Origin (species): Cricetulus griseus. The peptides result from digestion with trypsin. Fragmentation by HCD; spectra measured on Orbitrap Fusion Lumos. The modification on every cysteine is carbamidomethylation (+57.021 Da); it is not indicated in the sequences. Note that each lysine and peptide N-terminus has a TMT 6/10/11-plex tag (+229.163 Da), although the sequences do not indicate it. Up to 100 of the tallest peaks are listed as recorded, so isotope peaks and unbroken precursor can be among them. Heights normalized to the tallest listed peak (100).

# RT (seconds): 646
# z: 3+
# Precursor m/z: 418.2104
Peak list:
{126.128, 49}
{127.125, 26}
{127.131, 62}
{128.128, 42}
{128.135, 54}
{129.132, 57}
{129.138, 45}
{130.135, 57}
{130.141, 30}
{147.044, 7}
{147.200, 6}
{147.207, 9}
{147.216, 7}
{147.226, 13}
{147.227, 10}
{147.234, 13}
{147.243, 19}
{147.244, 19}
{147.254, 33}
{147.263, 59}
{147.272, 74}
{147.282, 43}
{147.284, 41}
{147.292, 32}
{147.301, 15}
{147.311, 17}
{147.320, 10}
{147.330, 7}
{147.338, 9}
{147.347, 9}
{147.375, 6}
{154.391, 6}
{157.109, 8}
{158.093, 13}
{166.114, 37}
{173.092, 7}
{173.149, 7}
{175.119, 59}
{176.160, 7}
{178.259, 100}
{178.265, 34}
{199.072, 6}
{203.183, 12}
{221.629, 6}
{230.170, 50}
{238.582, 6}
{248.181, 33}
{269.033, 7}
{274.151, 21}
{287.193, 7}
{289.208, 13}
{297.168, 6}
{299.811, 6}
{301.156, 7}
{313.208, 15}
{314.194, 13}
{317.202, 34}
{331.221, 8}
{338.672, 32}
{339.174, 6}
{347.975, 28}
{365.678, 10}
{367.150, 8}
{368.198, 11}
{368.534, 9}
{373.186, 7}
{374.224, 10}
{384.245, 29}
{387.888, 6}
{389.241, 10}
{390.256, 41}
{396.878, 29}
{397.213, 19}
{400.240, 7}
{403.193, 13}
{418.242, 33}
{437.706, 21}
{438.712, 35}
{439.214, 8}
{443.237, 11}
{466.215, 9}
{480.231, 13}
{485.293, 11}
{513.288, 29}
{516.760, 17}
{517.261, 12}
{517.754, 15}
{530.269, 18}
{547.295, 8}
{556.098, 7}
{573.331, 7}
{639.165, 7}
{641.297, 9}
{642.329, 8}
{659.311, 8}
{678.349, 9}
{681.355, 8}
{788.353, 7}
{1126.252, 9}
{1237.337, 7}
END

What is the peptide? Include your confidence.
M(ox)AEESERR (99%)

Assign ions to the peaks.
175.12 (y1), 331.22 (y2), 166.11 (y2++), 547.30 (y4), 274.15 (y4++), 338.67 (y5++), 403.19 (y6++), 438.71 (y7++), 157.11 (y1-H2O), 158.09 (y1-NH3), 313.21 (y2-H2O), 314.19 (y2-NH3), 443.24 (y3-NH3), 221.63 (y3-H2O++), 530.27 (y4-NH3), 659.31 (y5-NH3), 788.35 (y6-NH3), 384.25 (b2-CH4SO), 513.29 (b3-CH4SO), 642.33 (b4-CH4SO), 396.88 (p-CH4SO+++), 230.17 (intact tag), 126.13 (tag reporter), 127.13 (tag reporter), 127.13 (tag reporter), 128.13 (tag reporter), 128.14 (tag reporter), 129.13 (tag reporter), 129.14 (tag reporter), 130.14 (tag reporter), 130.14 (tag reporter), 339.17 (y5++ M+1), 397.21 (p-CH4SO+++ M+1), 439.21 (y7++ M+1)

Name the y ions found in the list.
y1, y2, y4, y5, y6 and y7.

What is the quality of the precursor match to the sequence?
The expected m/z is 418.2100, making the error +1.1 ppm.

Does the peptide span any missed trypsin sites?
The count is 1, after R7.

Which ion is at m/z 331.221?
Identity of m/z 331.221: y2 - the last 2 residues (RR), charge 1+.